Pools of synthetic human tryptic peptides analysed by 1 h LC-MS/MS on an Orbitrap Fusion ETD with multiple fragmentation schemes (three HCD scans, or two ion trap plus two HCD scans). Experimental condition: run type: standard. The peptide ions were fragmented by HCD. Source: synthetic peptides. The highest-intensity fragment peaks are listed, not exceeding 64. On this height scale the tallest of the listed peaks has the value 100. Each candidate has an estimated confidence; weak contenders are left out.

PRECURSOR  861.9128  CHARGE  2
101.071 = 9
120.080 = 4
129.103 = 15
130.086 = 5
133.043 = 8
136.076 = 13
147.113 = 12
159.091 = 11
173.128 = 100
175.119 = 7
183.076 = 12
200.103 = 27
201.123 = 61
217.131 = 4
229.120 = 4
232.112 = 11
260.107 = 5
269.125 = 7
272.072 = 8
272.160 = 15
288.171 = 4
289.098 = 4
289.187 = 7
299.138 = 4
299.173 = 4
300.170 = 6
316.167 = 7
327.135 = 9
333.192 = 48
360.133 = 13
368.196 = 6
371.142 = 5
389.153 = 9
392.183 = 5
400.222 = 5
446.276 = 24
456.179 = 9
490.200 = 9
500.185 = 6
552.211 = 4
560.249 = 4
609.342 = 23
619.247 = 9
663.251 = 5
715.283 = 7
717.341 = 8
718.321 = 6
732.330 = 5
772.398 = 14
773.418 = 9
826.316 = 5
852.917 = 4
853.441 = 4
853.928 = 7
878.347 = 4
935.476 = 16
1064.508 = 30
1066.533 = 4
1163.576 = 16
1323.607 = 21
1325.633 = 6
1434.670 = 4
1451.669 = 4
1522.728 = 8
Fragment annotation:
101.07  immonium Q
129.10  y1-H2O
130.09  y1-NH3
133.04  immonium C(cam)
136.08  immonium Y
147.11  y1
159.09  immonium W
173.13  a2
200.10  internal AQ
201.12  b2
229.12  internal VE
232.11  internal C[+57.0215]V-CO
260.11  internal C[+57.0215]V
272.16  b3
289.10  internal QC[+57.0215]
299.14  internal YY-CO
299.17  internal VAQ
300.17  internal IW
316.17  y2-NH3
327.14  internal YY
333.19  y2
360.13  internal AQC[+57.0215]
392.18  internal VEY
400.22  b4
446.28  y3
456.18  internal EYY
490.20  internal YYY
552.21  internal C[+57.0215]VEY
560.25  b5
609.34  y4
772.40  y5
852.92  prec-H2O²⁺
935.48  y6
1064.51  y7
1163.58  y8
1323.61  y9
1451.67  y10
Ranked matches: {"TVAQC[+57.0215]VEYYYIWK": "secure, 99%"}
PTMs: carbamidomethylation on C5 | Calculated monoisotopic mass: 1721.8123 Da | Error: -0.7 ppm | Bonds covered: 11 of 12 | Precursor neutral mass: 1721.811 Da | Order not shown by the fragments: T1-V2